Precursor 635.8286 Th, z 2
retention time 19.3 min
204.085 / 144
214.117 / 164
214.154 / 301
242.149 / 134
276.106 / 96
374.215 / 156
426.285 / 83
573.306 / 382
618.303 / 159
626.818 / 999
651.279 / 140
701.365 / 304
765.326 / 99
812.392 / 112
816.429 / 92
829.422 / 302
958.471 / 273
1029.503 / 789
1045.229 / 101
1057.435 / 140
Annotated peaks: y3 +QAR 374.215, y5 +AQ 573.306, y6 +Q 701.365, y7 +Q 829.422, y8 +E 958.471, y9 +A 1029.503, b2 +QI 242.149, y7-NH3 812.392, a2 214.154, p-H2O 2+ 626.818
Best hit: QIAEQQAQQAR (confident)
PTMs: none | Theoretical neutral mass: 1269.6426 Da | Mass error: +0.1 ppm | Matched intensity: 76% | Observed mass: 1269.643 Da | Order not shown by the fragments: Q1-I2, A7-Q8, Q9-R11

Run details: Two anaerobic bioreactor enrichments seeded with wastewater sludge were fed ethane or butane with nitrate to study nitrate-dependent oxidation of short-chain gaseous alkanes by "Ca. Alkanivorans nitratireducens". Metaproteomics was done on biomass taken in Phase 1 (nitrate reduction to nitrite and dinitrogen) and Phase 2 (nitrite reduction to ammonium and dinitrogen) of batch tests for each reactor. Cleaved with trypsin. Tandem mass spectra were obtained on Q Exactive by means of HCD fragmentation.